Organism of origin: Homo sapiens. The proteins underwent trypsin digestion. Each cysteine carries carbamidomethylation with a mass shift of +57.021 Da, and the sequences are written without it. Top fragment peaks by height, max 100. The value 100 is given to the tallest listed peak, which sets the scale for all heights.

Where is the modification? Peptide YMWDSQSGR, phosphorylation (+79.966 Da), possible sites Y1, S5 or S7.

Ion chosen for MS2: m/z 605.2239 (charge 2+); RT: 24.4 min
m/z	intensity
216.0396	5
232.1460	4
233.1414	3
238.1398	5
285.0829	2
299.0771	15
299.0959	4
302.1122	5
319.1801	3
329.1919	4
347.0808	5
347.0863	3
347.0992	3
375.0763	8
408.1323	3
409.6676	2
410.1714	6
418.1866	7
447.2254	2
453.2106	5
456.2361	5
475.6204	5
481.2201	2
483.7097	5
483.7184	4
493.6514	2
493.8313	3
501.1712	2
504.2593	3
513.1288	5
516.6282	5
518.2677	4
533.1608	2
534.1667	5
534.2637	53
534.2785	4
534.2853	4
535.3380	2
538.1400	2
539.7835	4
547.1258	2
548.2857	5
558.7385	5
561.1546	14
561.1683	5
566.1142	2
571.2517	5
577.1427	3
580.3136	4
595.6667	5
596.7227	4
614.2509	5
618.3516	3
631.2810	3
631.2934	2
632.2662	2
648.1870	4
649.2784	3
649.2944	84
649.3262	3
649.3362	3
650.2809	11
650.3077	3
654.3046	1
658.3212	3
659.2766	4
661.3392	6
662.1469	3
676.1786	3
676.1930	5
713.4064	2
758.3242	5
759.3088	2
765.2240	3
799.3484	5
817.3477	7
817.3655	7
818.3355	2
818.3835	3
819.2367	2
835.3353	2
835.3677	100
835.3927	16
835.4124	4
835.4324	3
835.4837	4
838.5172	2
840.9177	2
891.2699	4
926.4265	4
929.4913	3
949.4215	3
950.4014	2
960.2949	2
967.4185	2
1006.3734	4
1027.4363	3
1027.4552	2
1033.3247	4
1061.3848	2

The modification is on Y1: Y(ph)MWDSQSGR. Compatible with y_5 at 534.2637, y_6 at 649.2944 and y_7 at 835.3677: Y1. Not compatible: S5. The signal assigned to y_5 at 534.2637, y_6 at 649.2944 and y_7 at 835.3677 is compatible with Y1 and not with S7.

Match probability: 0.99
Identified fragments:
835.3677 y_7
649.2944 y_6
534.2637 y_5
561.1546 b_3
375.0763 b_2
817.3655 y_7-H2O
418.1866 y_7^2
483.7097 y_8^2
216.0396 a_1
347.0808 a_2
302.1122 internal-WD
648.1870 a_4
891.2699 b_6
631.2810 y_6-H2O
676.1786 b_4
409.6676 y_7-NH3^2
632.2662 y_6-NH3
818.3355 y_7-NH3
447.2254 y_4
533.1608 a_3
960.2949 b_7-H2O